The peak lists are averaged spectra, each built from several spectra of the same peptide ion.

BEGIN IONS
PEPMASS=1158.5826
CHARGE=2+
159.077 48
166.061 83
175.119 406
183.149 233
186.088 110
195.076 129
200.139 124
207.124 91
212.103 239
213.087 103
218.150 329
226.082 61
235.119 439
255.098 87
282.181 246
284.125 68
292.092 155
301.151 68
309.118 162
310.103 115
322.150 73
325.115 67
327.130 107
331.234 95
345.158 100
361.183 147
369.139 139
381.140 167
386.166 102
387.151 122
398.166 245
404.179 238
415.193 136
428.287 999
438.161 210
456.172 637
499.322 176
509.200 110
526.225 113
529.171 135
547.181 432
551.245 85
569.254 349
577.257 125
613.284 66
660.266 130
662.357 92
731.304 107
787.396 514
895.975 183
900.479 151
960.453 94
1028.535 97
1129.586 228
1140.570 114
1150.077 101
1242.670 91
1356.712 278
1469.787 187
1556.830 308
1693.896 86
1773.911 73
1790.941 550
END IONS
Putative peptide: NPDAQPHSINLTQLPISEADR
Posterior probability: 99%
Molecular formula: C98H158N30O35 | Calculated monoisotopic mass: 2315.1506 Da | Explained intensity: 50% | Bond coverage: 16 of 20 | Source protein: Hydrogenase-1 operon protein HyaF (hyaF, P19932) | Protein positions: 180-200 | Order not fixed by the main ion series: N1-P2, P15-I16, S17-E18, A19-D20
Annotated peaks: 175.119 -> y1 | 361.183 -> y3 | 577.257 -> y5 | 787.396 -> y7 | 900.479 -> y8 | 1028.535 -> y9 | 1129.586 -> y10 | 1242.670 -> y11 | 1356.712 -> y12 | 1469.787 -> y13 | 1556.830 -> y14 | 1693.896 -> y15 | 1790.941 -> y16 | 895.975 -> y16++ | 212.103 -> b2 | 327.130 -> b3 | 398.166 -> b4 | 526.225 -> b5 | 960.453 -> b9 | 1773.911 -> y16-NH3 | 195.076 -> b2-NH3 | 309.118 -> b3-H2O | 310.103 -> b3-NH3 | 381.140 -> b4-NH3 | 509.200 -> b5-NH3 | 1150.077 -> prec-NH3++ | 207.124 -> internal PH-CO | 213.087 -> internal PD | 235.119 -> internal PH | 284.125 -> internal PDA | 322.150 -> internal PHS | 613.284 -> internal PISEAD | 662.357 -> internal PHSINL

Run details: Sample source (organism): Escherichia coli. How were the ions fragmented? By HCD.